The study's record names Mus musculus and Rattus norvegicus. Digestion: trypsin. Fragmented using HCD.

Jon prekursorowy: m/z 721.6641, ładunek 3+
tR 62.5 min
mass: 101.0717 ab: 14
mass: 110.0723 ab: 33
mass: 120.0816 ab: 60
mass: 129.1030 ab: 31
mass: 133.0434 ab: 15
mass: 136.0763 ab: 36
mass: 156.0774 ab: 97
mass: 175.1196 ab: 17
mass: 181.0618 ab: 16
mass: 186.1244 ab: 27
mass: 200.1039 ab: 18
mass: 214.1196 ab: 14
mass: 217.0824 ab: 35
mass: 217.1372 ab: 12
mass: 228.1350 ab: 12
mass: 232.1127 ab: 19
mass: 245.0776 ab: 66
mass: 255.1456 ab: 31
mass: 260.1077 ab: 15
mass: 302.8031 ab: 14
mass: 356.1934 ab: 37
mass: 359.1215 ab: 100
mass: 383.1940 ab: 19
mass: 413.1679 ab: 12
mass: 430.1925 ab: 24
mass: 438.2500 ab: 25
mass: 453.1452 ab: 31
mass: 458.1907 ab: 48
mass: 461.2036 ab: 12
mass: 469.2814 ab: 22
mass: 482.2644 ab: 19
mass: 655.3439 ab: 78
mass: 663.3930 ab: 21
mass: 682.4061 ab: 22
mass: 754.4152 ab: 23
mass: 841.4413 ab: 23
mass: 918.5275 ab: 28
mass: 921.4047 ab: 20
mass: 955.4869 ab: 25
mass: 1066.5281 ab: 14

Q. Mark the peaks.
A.
156.0774 y1
255.1456 y2
356.1934 y3
469.2814 y4
655.3439 y6
754.4152 y7
841.4413 y8
955.4869 y9
245.0776 b2
359.1215 b3
458.1907 b4
1066.5281 y10-NH3
217.0824 a2
430.1925 a4
186.1244 internal NV-CO
200.1039 internal AQ
214.1196 internal NV
232.1127 internal C(+57.02)V-CO
260.1077 internal C(+57.02)V
453.1452 internal YEC(+57.02)
101.0717 Q immonium
110.0723 H immonium
133.0434 C(cam) immonium
136.0763 Y immonium

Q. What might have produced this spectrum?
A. DENVYEC(+57.02)VAQNSVGEITVH, confident, 99%

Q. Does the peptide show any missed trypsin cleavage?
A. No.